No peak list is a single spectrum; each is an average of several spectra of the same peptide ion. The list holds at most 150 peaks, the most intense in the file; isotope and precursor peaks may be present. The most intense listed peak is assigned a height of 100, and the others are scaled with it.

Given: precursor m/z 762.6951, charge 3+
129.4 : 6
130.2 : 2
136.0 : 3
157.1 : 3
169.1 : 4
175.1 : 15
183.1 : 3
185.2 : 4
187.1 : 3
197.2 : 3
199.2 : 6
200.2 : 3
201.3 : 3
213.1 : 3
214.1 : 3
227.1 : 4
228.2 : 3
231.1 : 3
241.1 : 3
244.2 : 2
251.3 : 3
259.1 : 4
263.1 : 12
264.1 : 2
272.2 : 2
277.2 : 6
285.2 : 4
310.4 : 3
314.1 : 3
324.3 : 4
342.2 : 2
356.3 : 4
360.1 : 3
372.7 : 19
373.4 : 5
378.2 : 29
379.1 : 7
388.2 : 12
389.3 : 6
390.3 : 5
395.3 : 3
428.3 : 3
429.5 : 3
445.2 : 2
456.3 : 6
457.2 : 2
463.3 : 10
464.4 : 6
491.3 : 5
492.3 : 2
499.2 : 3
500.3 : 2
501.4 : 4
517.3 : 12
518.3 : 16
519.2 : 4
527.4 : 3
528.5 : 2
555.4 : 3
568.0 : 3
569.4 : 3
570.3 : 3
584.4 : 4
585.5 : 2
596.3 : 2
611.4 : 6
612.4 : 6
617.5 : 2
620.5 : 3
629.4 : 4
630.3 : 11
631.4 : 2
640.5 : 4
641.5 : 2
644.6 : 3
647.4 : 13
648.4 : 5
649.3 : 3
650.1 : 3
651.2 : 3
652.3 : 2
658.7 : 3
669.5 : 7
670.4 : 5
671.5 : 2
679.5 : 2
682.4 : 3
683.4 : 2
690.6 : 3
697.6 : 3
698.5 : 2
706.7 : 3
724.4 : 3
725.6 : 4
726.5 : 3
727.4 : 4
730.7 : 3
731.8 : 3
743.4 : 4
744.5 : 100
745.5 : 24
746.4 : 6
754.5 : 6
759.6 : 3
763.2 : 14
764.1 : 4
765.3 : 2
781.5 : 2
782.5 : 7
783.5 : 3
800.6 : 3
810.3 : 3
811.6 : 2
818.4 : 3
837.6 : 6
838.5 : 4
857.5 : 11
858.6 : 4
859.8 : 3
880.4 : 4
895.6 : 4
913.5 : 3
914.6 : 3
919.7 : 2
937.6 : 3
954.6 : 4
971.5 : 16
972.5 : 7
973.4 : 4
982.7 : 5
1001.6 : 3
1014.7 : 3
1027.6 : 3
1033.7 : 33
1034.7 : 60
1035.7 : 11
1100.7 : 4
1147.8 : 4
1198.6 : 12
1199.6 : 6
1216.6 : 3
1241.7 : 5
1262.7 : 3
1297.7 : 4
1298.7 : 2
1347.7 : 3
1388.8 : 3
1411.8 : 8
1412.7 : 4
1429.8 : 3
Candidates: {"EEM[Oxidation]ELIHFGNVNLPEEVDR": 0.99}
Mods: oxidation on M3 | Calculated mass: 2285.0634 Da | Bond coverage: 10 of 18 | Residues the ladder does not order: M3-H7, G9-N10, E16-D18
Fragment annotation: 744.5 -> y6; 378.2 -> a3; 745.5 -> y6 isotope; 372.7 -> y6^2; 518.3 -> y4; 971.5 -> y8; 175.1 -> y1; 647.4 -> y5; 517.3 -> b4-18; 388.2 -> b3-18; 1198.6 -> b10-18; 630.3 -> b5-18 or y5-17; 857.5 -> y7; 1411.8 -> b12-18; 972.5 -> y8 isotope; 1241.7 -> y11; 880.4 -> b7-18; 259.1 -> b2; 858.6 -> y7 isotope; 519.2 -> y4 isotope; 743.4 -> b6-18; 629.4 -> y5-18; 1388.8 -> y12; 1216.6 -> b10; 241.1 -> b2-18; 272.2 -> y2-18

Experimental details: The sample is from Zea mays. Fragmentation type: HCD. Fragment masses are of low resolution, good to about 0.5 m/z.